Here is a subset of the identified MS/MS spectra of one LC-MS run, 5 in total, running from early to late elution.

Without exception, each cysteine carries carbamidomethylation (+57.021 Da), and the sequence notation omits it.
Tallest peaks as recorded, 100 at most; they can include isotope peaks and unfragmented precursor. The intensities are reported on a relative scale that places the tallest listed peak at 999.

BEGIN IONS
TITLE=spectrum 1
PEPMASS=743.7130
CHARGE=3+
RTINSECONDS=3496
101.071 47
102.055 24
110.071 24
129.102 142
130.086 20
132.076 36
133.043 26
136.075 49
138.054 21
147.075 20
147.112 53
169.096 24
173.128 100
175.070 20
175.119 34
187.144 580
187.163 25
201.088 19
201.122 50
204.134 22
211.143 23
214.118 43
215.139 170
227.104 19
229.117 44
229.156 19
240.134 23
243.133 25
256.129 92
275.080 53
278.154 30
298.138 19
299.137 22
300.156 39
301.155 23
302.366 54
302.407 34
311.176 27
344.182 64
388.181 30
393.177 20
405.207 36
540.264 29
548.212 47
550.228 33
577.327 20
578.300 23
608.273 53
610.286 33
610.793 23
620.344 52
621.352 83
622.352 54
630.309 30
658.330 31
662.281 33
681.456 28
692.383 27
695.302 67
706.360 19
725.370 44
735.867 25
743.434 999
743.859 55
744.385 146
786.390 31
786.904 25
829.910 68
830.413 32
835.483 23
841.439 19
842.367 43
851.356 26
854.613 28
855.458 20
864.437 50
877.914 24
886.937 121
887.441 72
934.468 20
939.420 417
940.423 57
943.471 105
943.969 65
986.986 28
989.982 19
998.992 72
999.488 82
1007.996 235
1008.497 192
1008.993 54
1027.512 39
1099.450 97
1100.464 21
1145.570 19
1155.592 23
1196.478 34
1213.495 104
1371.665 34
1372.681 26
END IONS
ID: TIELNSTVTDKYSAESSQKK
Match confidence: very strong
Modifications: none
Molecular formula: C94H157N25O37
Calculated monoisotopic mass: 2228.1172 Da
Organism: Mus musculus
Marked peaks:
- 187.144: a2
- 1007.996: y18^2+
- 1008.497: y18^2+ 13C
- 215.139: b2
- 129.102: y1-H2O
- 886.937: y16^2+
- 943.471: y17^2+
- 173.128: int(TV-CO)
- 999.488: y18-H2O^2+ 13C
- 998.992: y18-H2O^2+
- 887.441: y16^2+ 13C
- 829.910: y15^2+
- 943.969: y17^2+ 13C
- 344.182: b3
- 1008.993: y18^2+ 13C2
- 147.112: y1
- 201.122: int(TV)
- 864.437: y8
- 136.075: Imm-Y
- 101.071: Imm-Q
- 1027.512: y9
- 1371.665: y12
- 830.413: y15^2+ 13C
- 786.390: y14^2+
- 658.330: b6
- 1372.681: y12 13C
- 243.133: int(IE)
- 786.904: y14^2+ 13C
- 735.867: y13^2+
- 102.055: Imm-E
- 877.914: y16-H2O^2+
- 1155.592: y10
- 578.300: y10^2+
- 175.070: int(SS)
- 130.086: y1-NH3
- 147.075: int(SS-CO)
- 934.468: y17-H2O^2+
- 577.327: y5
- 201.088: int(AE)
- 706.360: y6

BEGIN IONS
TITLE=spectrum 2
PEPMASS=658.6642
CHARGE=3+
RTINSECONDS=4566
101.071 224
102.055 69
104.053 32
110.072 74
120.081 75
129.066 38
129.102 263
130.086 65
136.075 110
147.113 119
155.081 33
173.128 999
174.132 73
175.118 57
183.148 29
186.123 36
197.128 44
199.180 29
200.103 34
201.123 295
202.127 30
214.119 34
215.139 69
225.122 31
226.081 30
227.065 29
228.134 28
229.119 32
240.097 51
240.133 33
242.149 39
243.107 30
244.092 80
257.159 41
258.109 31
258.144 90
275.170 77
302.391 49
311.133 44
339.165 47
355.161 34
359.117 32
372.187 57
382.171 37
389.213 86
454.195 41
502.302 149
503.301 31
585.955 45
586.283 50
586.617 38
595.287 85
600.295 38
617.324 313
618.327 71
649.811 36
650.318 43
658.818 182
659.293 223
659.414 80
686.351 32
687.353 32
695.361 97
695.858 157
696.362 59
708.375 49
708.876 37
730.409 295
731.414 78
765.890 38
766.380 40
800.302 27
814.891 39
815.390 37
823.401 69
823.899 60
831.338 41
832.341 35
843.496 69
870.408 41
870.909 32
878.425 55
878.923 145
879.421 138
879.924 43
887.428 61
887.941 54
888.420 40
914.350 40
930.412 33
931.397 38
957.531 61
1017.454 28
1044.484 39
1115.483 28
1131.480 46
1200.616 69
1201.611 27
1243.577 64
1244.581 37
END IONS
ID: SLQDDSKNENLLDLNQK
Match confidence: very strong
Modifications: none
Molecular formula: C81H136N24O33
Calculated monoisotopic mass: 1972.9702 Da
Organism: Mus musculus
Marked peaks:
- 173.128: a2
- 617.324: y5
- 201.123: b2
- 730.409: y6
- 129.102: y1-H2O
- 101.071: Imm-Q
- 502.302: y4
- 878.923: y15-NH3^2+
- 879.421: y15-NH3^2+ 13C
- 147.113: y1
- 258.144: y2-NH3
- 389.213: y3
- 244.092: int(QD)
- 731.414: y6 13C
- 275.170: y2
- 174.132: a2 13C
- 618.327: y5 13C
- 823.401: y14^2+
- 1200.616: y10
- 102.055: Imm-E
- 843.496: y7
- 130.086: y1-NH3
- 887.428: y15^2+
- 957.531: y8
- 823.899: y14^2+ 13C
- 372.187: y3-NH3
- 878.425: y15-H2O^2+
- 887.941: y15^2+ 13C
- 708.375: y12^2+
- 1131.480: b10
- 879.924: y15-NH3^2+ 13C2
- 257.159: y2-H2O
- 766.380: y13^2+ 13C
- 242.149: int(LQ)
- 814.891: y14-NH3^2+
- 765.890: y13^2+
- 600.295: y5-NH3
- 815.390: y14-NH3^2+ 13C
- 708.876: y12^2+ 13C
- 229.119: int(LD)
- 359.117: int(QDD)
- 503.301: y4 13C
- 243.107: int(NQ)
- 202.127: b2 13C
- 1017.454: b9
- 228.134: int(NL)
- 1201.611: y10 13C

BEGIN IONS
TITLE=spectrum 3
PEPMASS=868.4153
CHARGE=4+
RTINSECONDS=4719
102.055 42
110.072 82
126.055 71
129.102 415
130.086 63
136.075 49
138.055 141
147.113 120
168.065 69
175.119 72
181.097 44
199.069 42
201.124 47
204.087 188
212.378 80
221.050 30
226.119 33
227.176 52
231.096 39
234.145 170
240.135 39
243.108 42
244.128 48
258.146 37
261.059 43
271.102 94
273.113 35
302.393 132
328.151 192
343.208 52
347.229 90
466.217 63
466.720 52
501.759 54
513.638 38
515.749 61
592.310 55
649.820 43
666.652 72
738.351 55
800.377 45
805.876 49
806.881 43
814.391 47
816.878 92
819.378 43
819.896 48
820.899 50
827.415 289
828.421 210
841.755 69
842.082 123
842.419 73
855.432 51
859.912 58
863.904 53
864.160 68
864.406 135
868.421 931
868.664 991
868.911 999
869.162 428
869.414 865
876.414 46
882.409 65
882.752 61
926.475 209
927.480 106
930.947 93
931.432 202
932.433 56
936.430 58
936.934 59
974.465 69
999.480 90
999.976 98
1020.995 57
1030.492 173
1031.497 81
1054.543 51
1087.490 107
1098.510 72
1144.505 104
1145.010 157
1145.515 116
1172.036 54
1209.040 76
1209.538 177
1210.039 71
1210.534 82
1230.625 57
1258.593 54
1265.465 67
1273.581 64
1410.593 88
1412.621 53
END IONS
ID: VSRPSMSEGVVESQHFNSVDDEKVTYSEISK
Match confidence: very strong
Modifications: none
Molecular formula: C147H232N40O55S
Calculated monoisotopic mass: 3469.6307 Da
Organism: Mus musculus
Marked peaks:
- 868.911: precursor^4+ 13C2
- 868.664: precursor^4+ 13C
- 868.421: precursor^4+
- 869.162: precursor^4+ 13C3
- 129.102: y1-H2O
- 827.415: y7
- 828.421: y7 13C
- 926.475: y8
- 931.432: b9
- 1209.538: b22^2+ 13C
- 1030.492: b10
- 234.145: y2
- 1145.010: b21^2+ 13C
- 864.406: precursor-NH3^4+ 13C
- 147.113: y1
- 1145.515: b21^2+ 13C2
- 927.480: y8 13C
- 1144.505: b21^2+
- 999.976: y17^2+ 13C
- 930.947: y16^2+
- 347.229: y3
- 999.480: y17^2+
- 110.072: Imm-H
- 1210.534: b22^2+ 13C3
- 1031.497: b10 13C
- 1209.040: b22^2+
- 1098.510: y19-NH3^2+
- 666.652: y17^3+
- 1210.039: b22^2+ 13C2
- 864.160: precursor-NH3^4+
- 130.086: y1-NH3
- 466.217: b9^2+
- 515.749: b10^2+
- 936.934: b17^2+ 13C
- 936.430: b17^2+
- 1020.995: b19-NH3^2+
- 1230.625: a12
- 932.433: b9 13C
- 592.310: y10^2+
- 738.351: y19^3+
- 1258.593: b12
- 863.904: precursor-H2O^4+
- 343.208: b3
- 466.720: b9^2+ 13C
- 136.075: Imm-Y
- 805.876: b15^2+
- 814.391: y21^3+
- 201.124: int(VT)
- 800.377: y14^2+
- 649.820: y11^2+
- 102.055: Imm-E
- 240.135: int(EK-H2O)
- 258.146: int(EK)

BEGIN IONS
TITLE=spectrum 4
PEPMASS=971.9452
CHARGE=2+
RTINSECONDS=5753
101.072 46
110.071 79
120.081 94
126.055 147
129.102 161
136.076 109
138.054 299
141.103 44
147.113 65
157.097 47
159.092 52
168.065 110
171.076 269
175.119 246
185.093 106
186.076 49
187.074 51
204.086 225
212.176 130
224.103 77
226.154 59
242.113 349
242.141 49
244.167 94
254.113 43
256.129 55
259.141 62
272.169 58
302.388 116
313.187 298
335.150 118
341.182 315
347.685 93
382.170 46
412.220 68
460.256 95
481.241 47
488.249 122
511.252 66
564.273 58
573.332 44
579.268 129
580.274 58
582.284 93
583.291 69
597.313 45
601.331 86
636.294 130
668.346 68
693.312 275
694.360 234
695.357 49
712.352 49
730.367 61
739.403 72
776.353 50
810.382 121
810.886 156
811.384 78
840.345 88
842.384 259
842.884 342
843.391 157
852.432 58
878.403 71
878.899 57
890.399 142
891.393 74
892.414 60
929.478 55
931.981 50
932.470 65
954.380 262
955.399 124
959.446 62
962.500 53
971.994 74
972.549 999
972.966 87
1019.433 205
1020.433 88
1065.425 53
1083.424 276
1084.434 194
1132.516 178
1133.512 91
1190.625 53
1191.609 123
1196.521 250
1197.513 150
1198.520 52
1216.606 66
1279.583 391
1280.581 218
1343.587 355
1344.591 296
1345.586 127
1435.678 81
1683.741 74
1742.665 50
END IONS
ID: TSAPSGVFLENM[Oxidation]GGPFCR
Match confidence: very strong
Modifications: oxidation on M12
Molecular formula: C83H127N23O27S2
Calculated monoisotopic mass: 1941.8713 Da
Organism: Mus musculus
Marked peaks:
- 1279.583: y11-CH4SO
- 1343.587: y11
- 242.113: b3-H2O
- 842.884: y15^2+ 13C
- 341.182: int(PSGV)
- 1344.591: y11 13C
- 1083.424: y9
- 693.312: y6
- 171.076: b2-H2O
- 954.380: y8
- 842.384: y15^2+
- 1196.521: y10
- 175.119: y1
- 1280.581: y11-CH4SO 13C
- 1019.433: y9-CH4SO
- 1084.434: y9 13C
- 1132.516: y10-CH4SO
- 843.391: y15^2+ 13C2
- 810.886: y15-CH4SO^2+ 13C
- 1197.513: y10 13C
- 890.399: y8-CH4SO
- 636.294: y5
- 579.268: y4
- 1345.586: y11 13C2
- 955.399: y8 13C
- 488.249: int(PSGVF)
- 810.382: y15-CH4SO^2+
- 335.150: y2
- 120.081: Imm-F
- 582.284: b7-H2O
- 1133.512: y10-CH4SO 13C
- 1020.433: y9-CH4SO 13C
- 840.345: y7
- 601.331: int(PSGVFL)
- 1435.678: y13-CH4SO
- 811.384: y15-CH4SO^2+ 13C2
- 1683.741: y15
- 891.393: y8-CH4SO 13C
- 583.291: b7-H2O 13C
- 580.274: y4 13C
- 256.129: int(SAP)
- 1065.425: y9-H2O
- 1198.520: y10 13C2
- 776.353: y7-CH4SO

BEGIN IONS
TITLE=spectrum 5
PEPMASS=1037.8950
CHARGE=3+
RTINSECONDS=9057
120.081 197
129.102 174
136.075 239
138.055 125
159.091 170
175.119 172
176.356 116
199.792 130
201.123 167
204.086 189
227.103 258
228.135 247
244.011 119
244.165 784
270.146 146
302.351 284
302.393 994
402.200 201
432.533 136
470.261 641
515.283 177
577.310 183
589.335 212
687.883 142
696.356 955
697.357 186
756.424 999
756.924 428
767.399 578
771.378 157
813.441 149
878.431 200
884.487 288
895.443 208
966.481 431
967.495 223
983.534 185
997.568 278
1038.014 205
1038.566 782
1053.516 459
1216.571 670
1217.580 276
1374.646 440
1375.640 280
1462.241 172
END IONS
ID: LSSIQNQLLSSLNLLLSAYSAQAPEPEPK
Match confidence: strong
Modifications: none
Molecular formula: C138H227N35O46
Calculated monoisotopic mass: 3110.6499 Da
Organism: Mus musculus
Marked peaks:
- 696.356: y6
- 244.165: y2
- 1216.571: y11
- 470.261: y4
- 767.399: y7
- 1053.516: y10
- 1374.646: y13
- 966.481: y9
- 884.487: b8
- 1375.640: y13 13C
- 997.568: b9
- 1217.580: y11 13C
- 227.103: int(PE)
- 228.135: int(LN)
- 136.075: Imm-Y
- 967.495: y9 13C
- 895.443: y8
- 402.200: int(SSLN)
- 878.431: y8-NH3
- 697.357: y6 13C
- 129.102: y1-H2O
- 201.123: b2
- 270.146: b3-H2O

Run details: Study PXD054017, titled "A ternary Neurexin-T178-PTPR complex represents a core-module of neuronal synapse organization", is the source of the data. The study covers Mus musculus and Rattus norvegicus. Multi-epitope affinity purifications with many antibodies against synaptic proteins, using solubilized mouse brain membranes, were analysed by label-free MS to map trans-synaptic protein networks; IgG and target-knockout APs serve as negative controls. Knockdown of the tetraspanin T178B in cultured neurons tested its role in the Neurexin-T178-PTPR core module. The proteins had been digested by trypsin. Tandem mass spectra were obtained by HCD.